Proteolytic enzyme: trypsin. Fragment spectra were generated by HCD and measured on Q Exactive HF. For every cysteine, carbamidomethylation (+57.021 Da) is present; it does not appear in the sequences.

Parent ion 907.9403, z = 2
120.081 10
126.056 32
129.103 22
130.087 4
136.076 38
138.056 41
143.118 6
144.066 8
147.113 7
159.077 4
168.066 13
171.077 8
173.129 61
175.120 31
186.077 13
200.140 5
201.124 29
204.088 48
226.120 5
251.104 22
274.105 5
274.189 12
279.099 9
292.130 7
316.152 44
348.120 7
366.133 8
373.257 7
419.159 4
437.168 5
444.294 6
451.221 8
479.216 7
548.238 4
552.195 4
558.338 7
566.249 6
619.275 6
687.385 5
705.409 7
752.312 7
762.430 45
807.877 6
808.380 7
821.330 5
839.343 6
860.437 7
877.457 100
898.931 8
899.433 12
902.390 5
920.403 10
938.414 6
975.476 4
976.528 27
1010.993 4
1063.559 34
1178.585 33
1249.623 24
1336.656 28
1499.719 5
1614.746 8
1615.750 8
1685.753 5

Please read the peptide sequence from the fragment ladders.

With a charge of 2+, the precursor at m/z 907.9403 amounts to 1813.866 Da as a neutral molecule.

From a start of water plus a proton (19.018), the y ions read from the C-terminal end:
y1 175.120: +156.102 = R
y2 274.189: +99.069 = V
y3 373.257: +99.068 = V
y4 444.294: +71.037 = A
y5 558.338: +114.044 = N
y6 705.409: +147.071 = F
y7 762.430: +57.021 = G
y8 877.457: +115.027 = tentatively D
y9 976.528: +99.071 = V
y10 1063.559: +87.031 = S
y11 1178.585: +115.026 = D
y12 1249.623: +71.038 = A
y13 1336.656: +87.033 = S
y14 1499.719: +163.063 = Y
y15 1614.746: +115.027 = D
Subtracting the last y ion from MH+: 200.13 = tentatively L/I + S, or T + V, order unknown

The b series is read from the N-terminus and starts from a proton (1.007):
b2 201.124: +200.117 = tentatively L/I + S, or T + V, order unknown
b3 316.152: +115.028 = D
b4 479.216: +163.064 = Y
b5 566.249: +87.033 = S
b? 752.312: +186.063 = tentatively W, or A + D, or E + G, order unknown
b? 839.343: +87.031 = S
b? 938.414: +99.071 = V

Together the steps give [200.117 Da]DYSADSV[115.027 Da]GFNAVVR, with each open stretch written as its mass.

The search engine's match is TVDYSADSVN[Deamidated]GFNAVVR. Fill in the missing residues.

200.117 = TV (calculated 200.116)
115.027 = N[Deamidated] (calculated 115.027)
Peptide mass: 1813.848 Da (calculated).

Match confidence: very strong, 99%
Fragment assignments:
120.08  imm(F)
136.08  imm(Y)
159.08  internal SA
173.13  a2
175.12  y1
201.12  b2
251.10  internal YS
274.11  internal SAD
274.19  y2
279.10  internal DY
316.15  b3
348.12  internal DYS-H2O
366.13  internal DYS
373.26  y3
437.17  internal DYSA
444.29  y4
451.22  a4
479.22  b4
548.24  b5-H2O
558.34  y5
566.25  b5
619.28  b6-H2O
705.41  y6
752.31  b7
762.43  y7
807.88  y15^2+
808.38  y15^2+ isotope
821.33  b8-H2O
839.34  b8
860.44  y8-NH3
877.46  y8
898.93  p-H2O^2+
899.43  p-H2O^2+ isotope
920.40  b9-H2O
938.41  b9
976.53  y9
1063.56  y10
1178.59  y11
1249.62  y12
1336.66  y13
1499.72  y14
1614.75  y15
1615.75  y15 isotope